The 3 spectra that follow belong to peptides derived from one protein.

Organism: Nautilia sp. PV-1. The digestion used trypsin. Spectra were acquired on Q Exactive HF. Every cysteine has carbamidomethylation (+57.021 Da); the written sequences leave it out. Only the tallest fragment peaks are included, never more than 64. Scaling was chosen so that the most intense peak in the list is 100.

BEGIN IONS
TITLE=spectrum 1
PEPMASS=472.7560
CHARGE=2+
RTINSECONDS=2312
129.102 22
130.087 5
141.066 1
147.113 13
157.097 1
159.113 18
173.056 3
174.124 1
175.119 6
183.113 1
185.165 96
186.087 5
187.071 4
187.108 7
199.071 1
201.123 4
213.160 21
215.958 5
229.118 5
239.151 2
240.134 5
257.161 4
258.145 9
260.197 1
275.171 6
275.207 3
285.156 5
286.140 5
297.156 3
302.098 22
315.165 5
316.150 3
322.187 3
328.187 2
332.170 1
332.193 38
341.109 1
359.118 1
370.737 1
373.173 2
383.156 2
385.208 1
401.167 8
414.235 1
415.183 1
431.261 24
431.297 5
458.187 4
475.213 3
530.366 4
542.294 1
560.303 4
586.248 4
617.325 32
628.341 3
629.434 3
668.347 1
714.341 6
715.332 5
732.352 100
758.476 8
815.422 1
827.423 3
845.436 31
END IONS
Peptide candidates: {"VLDGEVGQK": 0.99}
Peak annotations:
m/z 732.352: y7
m/z 185.165: a2
m/z 332.193: y3
m/z 617.325: y6
m/z 845.436: y8
m/z 431.261: y4
m/z 302.098: internal-DGE
m/z 129.102: y1-H2O
m/z 213.160: b2
m/z 147.113: y1
m/z 258.145: y2-NH3
m/z 401.167: internal-DGEV
m/z 714.341: y7-H2O
m/z 275.171: y2
m/z 315.165: y3-NH3
m/z 286.140: internal-LDG
m/z 229.118: internal-LD
m/z 130.087: y1-NH3
m/z 715.332: y7-NH3
m/z 186.087: internal-GQ
m/z 285.156: internal-VGQ
m/z 257.161: y2-H2O
m/z 560.303: y5
m/z 201.123: internal-LD-CO
m/z 187.071: internal-GE
m/z 173.056: internal-DG
m/z 827.423: y8-H2O
m/z 328.187: b3
m/z 385.208: b4
m/z 415.183: internal-LDGE
m/z 157.097: internal-VG
m/z 414.235: y4-NH3
m/z 542.294: y5-H2O

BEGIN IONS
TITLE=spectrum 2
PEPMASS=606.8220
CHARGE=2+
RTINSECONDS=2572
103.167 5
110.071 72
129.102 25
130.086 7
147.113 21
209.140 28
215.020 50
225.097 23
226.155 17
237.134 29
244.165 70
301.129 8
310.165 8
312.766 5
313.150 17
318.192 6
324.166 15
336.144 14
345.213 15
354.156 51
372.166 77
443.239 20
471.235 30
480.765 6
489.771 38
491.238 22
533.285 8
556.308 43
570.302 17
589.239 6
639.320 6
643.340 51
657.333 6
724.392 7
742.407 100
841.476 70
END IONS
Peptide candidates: {"FSHVVSPNTPK": 0.99}
Peak annotations:
m/z 742.407: y7
m/z 372.166: b3
m/z 110.071: immonium H
m/z 244.165: y2
m/z 841.476: y8
m/z 643.340: y6
m/z 354.156: b3-H2O
m/z 556.308: y5
m/z 489.771: y9++
m/z 471.235: b4
m/z 237.134: internal-HV
m/z 209.140: internal-HV-CO
m/z 129.102: y1-H2O
m/z 225.097: internal-SH
m/z 147.113: y1
m/z 443.239: a4
m/z 226.155: y2-H2O
m/z 570.302: b5
m/z 313.150: internal-PNT
m/z 324.166: internal-SHV
m/z 345.213: y3
m/z 533.285: y10++
m/z 130.086: y1-NH3
m/z 724.392: y7-H2O
m/z 657.333: b6
m/z 480.765: y9-H2O++
m/z 639.320: b6-H2O

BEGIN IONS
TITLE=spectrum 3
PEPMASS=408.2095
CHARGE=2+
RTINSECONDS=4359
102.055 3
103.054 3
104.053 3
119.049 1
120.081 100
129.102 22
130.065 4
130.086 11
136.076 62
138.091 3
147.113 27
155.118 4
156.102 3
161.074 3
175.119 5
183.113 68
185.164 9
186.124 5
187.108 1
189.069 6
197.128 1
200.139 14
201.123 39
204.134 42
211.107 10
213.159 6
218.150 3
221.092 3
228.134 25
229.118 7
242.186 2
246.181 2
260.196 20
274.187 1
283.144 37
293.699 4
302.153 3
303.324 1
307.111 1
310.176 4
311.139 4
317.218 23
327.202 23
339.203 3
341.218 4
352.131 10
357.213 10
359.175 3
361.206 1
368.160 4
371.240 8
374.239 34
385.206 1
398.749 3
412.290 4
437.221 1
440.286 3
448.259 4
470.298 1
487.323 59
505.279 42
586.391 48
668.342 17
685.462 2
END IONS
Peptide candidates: {"FYGMIGK": 0.99}
Peak annotations:
m/z 120.081: immonium F
m/z 136.076: immonium Y
m/z 505.279: y5
m/z 204.134: y2
m/z 283.144: a2
m/z 147.113: y1
m/z 317.218: y3
m/z 129.102: y1-H2O
m/z 668.342: y6
m/z 130.086: y1-NH3
m/z 352.131: internal-YGM
m/z 189.069: internal-GM
m/z 186.124: y2-H2O
m/z 368.160: b3
m/z 448.259: y4
m/z 311.139: b2
m/z 302.153: internal-GMI
m/z 104.053: immonium M
m/z 221.092: internal-YG
m/z 359.175: internal-GMIG
m/z 161.074: internal-GM-CO
m/z 187.108: y2-NH3

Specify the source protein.
C4-dicarboxylate-binding periplasmic protein (NAMH_1492, B9L694, Nautilia profundicola).

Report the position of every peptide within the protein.
FSHVVSPNTPK (26-36), VLDGEVGQK (115-123), FYGMIGK (312-318).

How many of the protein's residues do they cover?
Residues covered: 27; residues in the protein: 329; coverage: 8%.